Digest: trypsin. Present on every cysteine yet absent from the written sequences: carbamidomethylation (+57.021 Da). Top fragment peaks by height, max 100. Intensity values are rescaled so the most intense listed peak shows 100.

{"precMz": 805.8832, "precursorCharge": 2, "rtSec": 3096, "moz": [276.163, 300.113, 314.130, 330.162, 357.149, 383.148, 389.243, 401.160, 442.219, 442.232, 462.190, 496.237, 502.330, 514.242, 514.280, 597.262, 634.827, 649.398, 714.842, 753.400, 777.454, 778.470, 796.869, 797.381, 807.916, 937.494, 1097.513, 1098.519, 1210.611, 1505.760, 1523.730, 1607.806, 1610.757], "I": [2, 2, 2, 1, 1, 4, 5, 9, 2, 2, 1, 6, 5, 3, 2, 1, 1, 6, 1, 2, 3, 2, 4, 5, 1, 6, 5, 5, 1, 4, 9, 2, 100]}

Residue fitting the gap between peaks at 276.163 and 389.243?
A difference of 113.080 is observed; it matches leucine or isoleucine (L/I), residue mass 113.084.

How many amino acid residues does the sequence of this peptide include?
A total of 13 residues.

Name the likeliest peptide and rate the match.
SPDTICCQFLITR, 99%

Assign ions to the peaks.
276.163 y2, 389.243 y3, 502.330 y4, 649.398 y5, 777.454 y6, 937.494 y7, 1097.513 y8, 1210.611 y9, 1523.730 y12, 300.113 b3, 401.160 b4, 514.242 b5, 383.148 b4-H2O, 496.237 b5-H2O, 796.869 prec-H2O^2, 797.381 prec-NH3^2, 1610.757 prec, 314.130 internal-PDT, 330.162 internal-DTI, 1098.519 y8 iso1

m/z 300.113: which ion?
m/z 300.113 is b3: the first 3 residues (SPD), charge 1+.